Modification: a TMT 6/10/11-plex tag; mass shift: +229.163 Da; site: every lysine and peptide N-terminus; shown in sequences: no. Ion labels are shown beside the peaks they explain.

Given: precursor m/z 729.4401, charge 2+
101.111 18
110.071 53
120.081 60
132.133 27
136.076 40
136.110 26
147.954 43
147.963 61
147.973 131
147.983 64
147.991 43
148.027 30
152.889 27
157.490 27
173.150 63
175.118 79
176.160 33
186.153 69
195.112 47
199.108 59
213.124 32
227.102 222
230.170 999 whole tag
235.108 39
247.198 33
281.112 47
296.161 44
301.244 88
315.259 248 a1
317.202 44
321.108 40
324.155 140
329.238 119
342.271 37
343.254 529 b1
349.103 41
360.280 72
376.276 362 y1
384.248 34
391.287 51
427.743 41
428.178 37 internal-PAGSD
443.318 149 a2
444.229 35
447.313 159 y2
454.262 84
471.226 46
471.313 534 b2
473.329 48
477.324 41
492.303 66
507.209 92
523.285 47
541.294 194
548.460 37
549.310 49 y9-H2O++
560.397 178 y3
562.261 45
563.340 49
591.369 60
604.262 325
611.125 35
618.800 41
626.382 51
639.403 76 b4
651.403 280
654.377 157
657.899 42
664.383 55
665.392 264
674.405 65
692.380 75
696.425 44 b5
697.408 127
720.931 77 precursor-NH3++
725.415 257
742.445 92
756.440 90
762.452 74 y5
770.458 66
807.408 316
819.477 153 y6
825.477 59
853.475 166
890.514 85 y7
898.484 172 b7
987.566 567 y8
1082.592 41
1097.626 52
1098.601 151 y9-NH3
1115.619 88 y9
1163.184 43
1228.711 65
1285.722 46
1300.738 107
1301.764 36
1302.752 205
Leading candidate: LQPAGSDLAK
Assignment confidence: near certain, 99%
Elemental formula: C59[13C]8H114N14[15N]2O19
Calculated mass: 1456.8655 Da
Mass error: +0.1 ppm
Intensity explained: 44%
Backbone bonds with an ion: 8 of 9
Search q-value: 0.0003
Measured neutral mass: 1456.866 Da
Residues whose order the peaks leave open: S6-D7

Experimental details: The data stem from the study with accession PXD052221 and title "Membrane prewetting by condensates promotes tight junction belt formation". Organism of origin: Canis lupus familiaris. Recorded for this sample: strain: MDCK-II. The proteins underwent trypsin digestion. Data acquired on Orbitrap Fusion Lumos.